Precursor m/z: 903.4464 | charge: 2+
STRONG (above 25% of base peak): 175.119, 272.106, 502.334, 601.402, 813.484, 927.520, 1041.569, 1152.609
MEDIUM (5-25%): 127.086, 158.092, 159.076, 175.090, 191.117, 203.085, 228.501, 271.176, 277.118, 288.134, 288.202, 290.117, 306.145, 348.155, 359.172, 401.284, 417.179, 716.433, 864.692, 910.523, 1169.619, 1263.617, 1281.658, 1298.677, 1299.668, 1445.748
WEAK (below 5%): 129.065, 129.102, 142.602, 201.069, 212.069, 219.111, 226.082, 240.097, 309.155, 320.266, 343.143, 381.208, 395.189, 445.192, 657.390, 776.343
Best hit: AMSAFEQNNPDVTILR (prob. 99%)
PTMs: none
Formula: C77H124N22O26S
Error: +0.3 ppm
Cleavages seen: 14 of 15
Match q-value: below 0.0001
Protein match: Deoxynucleoside kinase family protein (BG04_2296, A0A0B6AUT8)
Measured neutral mass: 1804.878 Da
What each peak is:
ion	m/z
y5	601.402
y7	813.484
y9	1041.569
y4	502.334
b3-H2O	272.106
y8	927.520
y10-NH3	1152.609
y1	175.119
y2	288.202
y10	1169.619
internal FE	277.118
b3	290.117
internal AF-CO	191.117
y3	401.284
internal SAF	306.145
internal AFE	348.155
b2	203.085
a2	175.090
y11	1298.677
internal SAF-H2O	288.134
y12	1445.748
y1-NH3	158.092
y2-NH3	271.176
internal SA	159.076
y6	716.433
y11-NH3	1281.658
b4-H2O	343.143
internal AF	219.111

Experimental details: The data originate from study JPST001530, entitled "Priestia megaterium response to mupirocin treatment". Source organism: Priestia megaterium NBRC 15308 = ATCC 14581. Sample conditions: strain: NBRC 15308 (ATCC 14581). enzyme=trypsin. Instrument = Q Exactive.